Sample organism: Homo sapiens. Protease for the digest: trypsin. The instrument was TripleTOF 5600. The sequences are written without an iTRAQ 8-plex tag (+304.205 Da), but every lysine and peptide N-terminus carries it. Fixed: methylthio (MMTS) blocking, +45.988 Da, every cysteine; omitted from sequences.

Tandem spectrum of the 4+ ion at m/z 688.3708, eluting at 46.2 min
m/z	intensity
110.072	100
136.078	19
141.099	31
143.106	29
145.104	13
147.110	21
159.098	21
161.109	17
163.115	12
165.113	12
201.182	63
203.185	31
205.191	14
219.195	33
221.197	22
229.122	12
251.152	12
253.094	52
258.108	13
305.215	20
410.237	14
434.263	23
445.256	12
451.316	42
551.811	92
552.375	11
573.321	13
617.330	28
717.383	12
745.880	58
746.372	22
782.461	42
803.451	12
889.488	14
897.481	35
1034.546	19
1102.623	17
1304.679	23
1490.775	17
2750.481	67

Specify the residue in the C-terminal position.
Lysine (K)

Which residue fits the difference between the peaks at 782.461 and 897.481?
The two peaks differ by 115.020; this matches aspartate (D), residue mass 115.027.

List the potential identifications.
ERVEAVNMAEGIIHDTETK (firm, 99%)

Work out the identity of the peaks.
[(451.316, "y1"), (552.375, "y2"), (782.461, "y4"), (897.481, "y5"), (1034.546, "y6"), (434.263, "b1"), (889.488, "b5"), (445.256, "b5^2"), (1102.623, "b7"), (551.811, "b7^2"), (617.330, "b8^2"), (1304.679, "b9"), (717.383, "b10^2"), (1490.775, "b11"), (745.880, "b11^2"), (573.321, "b2-17"), (251.152, "internal-IH"), (253.094, "internal-HD"), (258.108, "internal-AEG"), (110.072, "Imm-H"), (305.215, "intact tag")]

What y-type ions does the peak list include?
y1, y2, y4, y5 and y6.

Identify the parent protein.
Stress-70 protein, mitochondrial (HSPA9, P38646), residues 577 to 595.

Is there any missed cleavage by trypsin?
1: after R2.